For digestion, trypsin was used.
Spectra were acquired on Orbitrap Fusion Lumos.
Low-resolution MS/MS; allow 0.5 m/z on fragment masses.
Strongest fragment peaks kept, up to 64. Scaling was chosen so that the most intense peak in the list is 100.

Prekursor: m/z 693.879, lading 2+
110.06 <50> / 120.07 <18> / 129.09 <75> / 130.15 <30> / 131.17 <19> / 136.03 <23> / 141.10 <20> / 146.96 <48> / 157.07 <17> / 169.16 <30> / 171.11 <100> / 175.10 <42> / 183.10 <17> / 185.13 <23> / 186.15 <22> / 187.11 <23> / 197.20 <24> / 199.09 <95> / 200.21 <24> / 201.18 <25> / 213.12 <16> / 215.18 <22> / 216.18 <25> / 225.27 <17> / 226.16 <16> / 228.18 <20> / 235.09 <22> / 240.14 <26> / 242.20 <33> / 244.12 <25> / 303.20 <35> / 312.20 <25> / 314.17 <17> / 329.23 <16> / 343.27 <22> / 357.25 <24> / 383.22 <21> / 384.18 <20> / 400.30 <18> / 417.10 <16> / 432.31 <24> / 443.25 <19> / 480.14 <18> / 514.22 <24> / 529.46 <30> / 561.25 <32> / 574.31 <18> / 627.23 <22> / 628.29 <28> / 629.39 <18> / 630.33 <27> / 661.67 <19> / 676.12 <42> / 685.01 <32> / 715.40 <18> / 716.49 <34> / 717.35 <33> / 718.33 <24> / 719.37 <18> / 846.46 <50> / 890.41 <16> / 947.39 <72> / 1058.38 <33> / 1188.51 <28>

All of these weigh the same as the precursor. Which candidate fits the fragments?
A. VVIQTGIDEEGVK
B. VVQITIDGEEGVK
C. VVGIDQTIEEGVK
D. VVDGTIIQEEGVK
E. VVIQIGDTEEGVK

Answer: A
For the b and y ions, the match counts are 10 for A, 8 for B, 6 for C, 7 for D and 8 for E.

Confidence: very high, 99%
Peaks accounted for:
y1-H2O	129.09
y1	146.96
a2	171.11
b2	199.09
y2-H2O	228.18
y3	303.20
b3	312.20
y4	432.31
y5	561.25
y6	676.12
prec-H2O^2+	685.01
y8	846.46
y9	947.39
y11	1188.51